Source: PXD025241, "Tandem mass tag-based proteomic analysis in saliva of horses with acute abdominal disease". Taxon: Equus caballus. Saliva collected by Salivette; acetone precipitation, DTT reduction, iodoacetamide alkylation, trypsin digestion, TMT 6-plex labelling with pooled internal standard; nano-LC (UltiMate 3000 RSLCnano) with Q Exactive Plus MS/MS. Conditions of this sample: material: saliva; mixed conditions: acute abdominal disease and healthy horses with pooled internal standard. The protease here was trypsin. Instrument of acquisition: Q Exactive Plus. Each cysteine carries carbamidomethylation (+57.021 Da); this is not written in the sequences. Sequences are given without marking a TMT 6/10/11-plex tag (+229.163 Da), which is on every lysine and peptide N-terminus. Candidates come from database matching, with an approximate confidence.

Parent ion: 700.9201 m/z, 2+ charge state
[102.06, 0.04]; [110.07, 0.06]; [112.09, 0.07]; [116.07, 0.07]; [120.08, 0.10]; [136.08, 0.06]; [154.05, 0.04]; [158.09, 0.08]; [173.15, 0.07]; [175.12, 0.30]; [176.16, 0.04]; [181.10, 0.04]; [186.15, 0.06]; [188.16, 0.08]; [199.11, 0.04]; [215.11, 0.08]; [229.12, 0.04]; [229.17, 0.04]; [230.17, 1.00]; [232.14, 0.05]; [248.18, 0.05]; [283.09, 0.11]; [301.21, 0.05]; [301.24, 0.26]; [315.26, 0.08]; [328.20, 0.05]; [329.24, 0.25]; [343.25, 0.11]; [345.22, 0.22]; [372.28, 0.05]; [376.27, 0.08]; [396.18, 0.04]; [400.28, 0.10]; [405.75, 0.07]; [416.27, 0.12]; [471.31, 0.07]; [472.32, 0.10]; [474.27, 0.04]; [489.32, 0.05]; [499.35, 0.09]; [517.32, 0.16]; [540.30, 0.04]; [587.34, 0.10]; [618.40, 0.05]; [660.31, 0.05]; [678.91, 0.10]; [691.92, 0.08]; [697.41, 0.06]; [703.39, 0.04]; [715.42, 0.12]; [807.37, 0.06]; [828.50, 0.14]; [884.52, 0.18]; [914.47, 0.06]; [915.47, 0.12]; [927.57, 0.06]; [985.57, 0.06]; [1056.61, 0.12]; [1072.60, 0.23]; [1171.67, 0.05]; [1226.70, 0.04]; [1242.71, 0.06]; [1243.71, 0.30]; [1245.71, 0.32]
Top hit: VSTPTLVEIGR
Confidence: 99%
Not ruled out: -
Mods: only the fixed ones; Error: +1.3 ppm; Intensity explained: 56%; Bonds covered: 9 of 10; Source protein: Albumin (ALB, P35747); Species: Equus caballus; Observed mass: 1399.826 Da; Peptide ends: one end was not made by the enzyme
Peak labels: 102.06 = E immonium | 112.09 = R-NH3 immonium | 158.09 = y1-NH3 | 175.12 = y1 | 215.11 = y2-NH3 | 230.17 = cleaved tag | 232.14 = y2 | 301.24 = a1 | 328.20 = y3-NH3 | 329.24 = b1 | 345.22 = y3 | 416.27 = b2 | 474.27 = y4 | 489.32 = a3 | 517.32 = b3 | 540.30 = internal PTLVE | 691.92 = p-H2O²⁺ | 697.41 = b5-H2O | 715.42 = b5 | 828.50 = b6 | 884.52 = y8 | 927.57 = b7 | 985.57 = y9 | 1056.61 = b8 | 1072.60 = y10